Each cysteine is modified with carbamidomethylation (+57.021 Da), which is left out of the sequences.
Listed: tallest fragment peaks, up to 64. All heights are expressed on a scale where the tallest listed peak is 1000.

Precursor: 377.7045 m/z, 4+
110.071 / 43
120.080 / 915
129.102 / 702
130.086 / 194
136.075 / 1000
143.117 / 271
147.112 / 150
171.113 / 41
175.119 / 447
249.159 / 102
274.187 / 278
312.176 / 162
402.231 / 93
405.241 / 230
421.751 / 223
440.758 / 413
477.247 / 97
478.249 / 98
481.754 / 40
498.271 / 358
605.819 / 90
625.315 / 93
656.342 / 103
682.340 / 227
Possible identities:
1. VPTGSADAVRIEHR (0.50)
2. VPTGSADAVRLEHR (0.50)
These differ only by I and L, which have the same mass.
Assigned peaks, assuming the first: y1 (175.119); y7 2+ (440.758); y8 2+ (498.271); y6 2+ (405.241); y2 (312.176); y12 2+ (656.342); y11 2+ (605.819); imm. H (110.071)

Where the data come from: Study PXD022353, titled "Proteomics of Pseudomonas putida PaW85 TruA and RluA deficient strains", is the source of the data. The analysed material came from Pseudomonas putida KT2440. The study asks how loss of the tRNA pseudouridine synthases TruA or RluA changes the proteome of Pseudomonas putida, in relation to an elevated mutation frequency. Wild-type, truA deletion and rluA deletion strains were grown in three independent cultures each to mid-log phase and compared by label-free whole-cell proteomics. Sample conditions: strain: PaW85 (KT2440 isogenic); material: whole cells; genotype: wild type; medium: M9 glucose + casamino acids; time: mid-log phase. The digesting enzyme was trypsin. Acquisition instrument: LTQ Orbitrap XL.